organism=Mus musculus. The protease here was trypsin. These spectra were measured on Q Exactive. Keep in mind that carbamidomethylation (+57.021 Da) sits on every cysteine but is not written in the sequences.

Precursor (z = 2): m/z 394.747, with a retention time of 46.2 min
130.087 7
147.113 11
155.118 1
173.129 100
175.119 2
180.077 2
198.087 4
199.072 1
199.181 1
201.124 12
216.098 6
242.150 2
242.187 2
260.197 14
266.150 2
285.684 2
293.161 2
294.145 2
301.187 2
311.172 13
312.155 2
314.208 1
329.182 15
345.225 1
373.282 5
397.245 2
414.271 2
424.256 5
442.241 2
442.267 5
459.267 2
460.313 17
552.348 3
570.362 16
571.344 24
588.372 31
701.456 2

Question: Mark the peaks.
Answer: 147.113 -> y1 +K | 260.197 -> y2 +L | 373.282 -> y3 +L | 460.313 -> y4 +S | 588.372 -> y5 +Q | 701.456 -> y6 +L | 201.124 -> b2 +SL | 329.182 -> b3 +Q | 130.087 -> y1-NH3 | 242.187 -> y2-H2O | 570.362 -> y5-H2O | 571.344 -> y5-NH3 | 285.684 -> y5-H2O(2+) | 311.172 -> b3-H2O | 312.155 -> b3-NH3 | 173.129 -> a2 | 301.187 -> a3 | 198.087 -> internal-QS-H2O | 216.098 -> internal-QS | 242.150 -> internal-LQ | 314.208 -> internal-SLL | 442.267 -> internal-LQSL

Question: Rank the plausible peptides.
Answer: SLQSLLK (0.99)

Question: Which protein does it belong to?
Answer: Myosin-7 (Myh7, Q91Z83), residues 1645 to 1651.